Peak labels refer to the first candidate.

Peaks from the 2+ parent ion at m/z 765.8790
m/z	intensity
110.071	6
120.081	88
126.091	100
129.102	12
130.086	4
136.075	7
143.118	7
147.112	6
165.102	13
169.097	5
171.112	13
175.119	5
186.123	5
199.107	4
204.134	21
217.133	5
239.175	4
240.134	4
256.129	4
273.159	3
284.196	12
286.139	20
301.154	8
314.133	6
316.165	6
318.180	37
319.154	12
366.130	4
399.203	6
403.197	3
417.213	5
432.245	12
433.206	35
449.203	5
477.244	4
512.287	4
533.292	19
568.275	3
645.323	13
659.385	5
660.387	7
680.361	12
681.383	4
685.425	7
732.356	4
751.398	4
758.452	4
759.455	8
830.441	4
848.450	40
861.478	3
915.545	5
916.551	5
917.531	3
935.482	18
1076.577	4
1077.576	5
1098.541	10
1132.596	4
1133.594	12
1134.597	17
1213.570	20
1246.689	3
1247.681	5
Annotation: 147.112 (y1), 204.134 (y2), 432.245 (y4), 533.292 (y5), 680.361 (y6), 751.398 (y7), 848.450 (y8), 935.482 (y9), 1098.541 (y10), 1213.570 (y11), 318.180 (b2), 433.206 (b3), 129.102 (y1-18), 130.086 (y1-17), 186.123 (y2-18), 830.441 (y8-18), 301.154 (b2-17), 169.097 (internal-PA), 256.129 (internal-SPA), 286.139 (internal-K[Acetyl]D), 316.165 (internal-PAF), 366.130 (internal-DYS), 403.197 (internal-SPAF), 417.213 (internal-PAFT), 449.203 (internal-K[Acetyl]DY), 645.323 (internal-PAFTLD), 120.081 (Imm-F), 126.091 (Imm-K(ac)-17), 136.075 (Imm-Y), 143.118 (Imm-K(ac))
Peptide matches:
* FK[Acetyl]DYSPAFTLDGK (confident)
Monoisotopic mass: 1529.7402 Da
Share of listed intensity explained: 72%
Backbone bonds with an ion: 10 of 12
Source protein: Tricorn protease homolog 1 (tri1, Q9RDE2)
Protein's organism: Streptomyces coelicolor
Observed mass: 1529.743 Da
Order taken from the database: F1-K2, L10-D11

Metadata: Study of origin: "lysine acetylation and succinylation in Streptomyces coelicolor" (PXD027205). Material from Streptomyces coelicolor was analysed. The study maps lysine acetylation and succinylation in Streptomyces coelicolor and tests how deleting the sirtuin-type deacylases CobB1 and CobB2 changes them. Wild type was profiled for the acetylome, and wild type, ∆SccobB1 and ∆SccobB2 were quantified in three biological replicates after antibody enrichment of acetylated or succinylated peptides. Experimental condition: strain: M145; material: mycelium cells; medium: TSB with 50 mM glucose; time: log phase, 2 days. Enzyme used for proteolysis: trypsin. Fragment spectra were generated by HCD and measured on Q Exactive HF-X.